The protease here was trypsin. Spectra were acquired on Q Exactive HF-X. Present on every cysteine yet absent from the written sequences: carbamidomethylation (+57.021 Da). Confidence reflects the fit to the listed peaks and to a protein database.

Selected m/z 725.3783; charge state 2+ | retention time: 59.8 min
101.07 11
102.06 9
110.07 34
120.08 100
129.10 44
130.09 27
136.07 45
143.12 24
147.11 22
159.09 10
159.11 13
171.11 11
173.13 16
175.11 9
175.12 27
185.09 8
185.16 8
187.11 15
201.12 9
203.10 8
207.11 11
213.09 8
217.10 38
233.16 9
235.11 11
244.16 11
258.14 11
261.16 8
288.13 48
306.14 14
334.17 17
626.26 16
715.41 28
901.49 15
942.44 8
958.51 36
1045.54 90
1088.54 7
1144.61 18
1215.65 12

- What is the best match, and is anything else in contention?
  * FSAVSGWGQLLER (99%)

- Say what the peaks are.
  175.12: y1; 715.41: y6; 901.49: y7; 958.51: y8; 1045.54: y9; 1144.61: y10; 1215.65: y11; 235.11: b2; 306.14: b3; 217.10: b2-18; 288.13: b3-18; 207.11: a2; 143.12: int. AV-28; 159.11: int. VS-28; 171.11: int. AV; 187.11: int. VS; 258.14: int. SAV; 101.07: imm Q; 102.06: imm E; 120.08: imm F; 159.09: imm W

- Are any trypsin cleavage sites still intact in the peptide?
  Missed sites: 0.

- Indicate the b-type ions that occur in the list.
  b2 and b3.

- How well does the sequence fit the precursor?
  Theoretical m/z = 725.3779, thus error = +0.6 ppm.

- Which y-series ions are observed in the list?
  y1, y6, y7, y8, y9, y10 and y11.